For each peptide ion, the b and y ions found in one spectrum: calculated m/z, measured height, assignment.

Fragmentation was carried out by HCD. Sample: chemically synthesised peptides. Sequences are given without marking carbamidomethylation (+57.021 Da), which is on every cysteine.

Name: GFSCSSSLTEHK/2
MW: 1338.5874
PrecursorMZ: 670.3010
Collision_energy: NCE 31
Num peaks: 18
147.113 10 y1+
205.097 46 b2+
284.172 41 y2+
292.129 22 b3+
401.209 2 y7++
413.214 13 y3+
452.160 3 b4+
514.262 28 y4+
524.740 27 y9++
568.256 51 y10++
627.346 13 y5+
641.790 6 y11++
714.378 29 y6+
801.410 55 y7+
888.442 100 y8+
1048.473 38 y9+
1135.505 58 y10+
1193.489 5 b11+

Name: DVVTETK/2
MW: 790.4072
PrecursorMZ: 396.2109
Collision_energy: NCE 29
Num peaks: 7
147.113 57 y1+
215.103 33 b2+
248.160 38 y2+
289.163 1 y5++
377.203 8 y3+
478.251 41 y4+
577.319 100 y5+

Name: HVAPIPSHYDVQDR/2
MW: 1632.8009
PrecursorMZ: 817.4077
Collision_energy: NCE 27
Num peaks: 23
175.119 11 y1+
237.135 77 b2+
308.172 53 b3+
418.204 2 y3+
517.273 19 y4+
518.309 26 b5+
558.757 36 y9++
615.299 2 y10++
632.300 3 y5+
663.826 18 y11++
699.344 99 y12++
748.878 12 y13++
795.363 7 y6+
839.452 2 b8+
932.422 3 y7+
1019.454 3 y8+
1116.507 69 y9+
1216.611 2 b11+
1229.591 4 y10+
1326.644 100 y11+
1397.681 74 y12+
1459.696 7 b13+
1496.749 7 y13+

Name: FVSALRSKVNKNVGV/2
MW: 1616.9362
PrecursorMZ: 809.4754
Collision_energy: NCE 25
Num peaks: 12
247.144 8 b2+
388.219 7 y4+
615.870 27 b11++
630.357 11 y6+
672.891 28 b12++
686.407 6 y13++
722.425 100 b13++
750.936 21 b14++
761.430 6 b7+
889.525 7 b8+
988.594 10 b9+
1230.732 12 b11+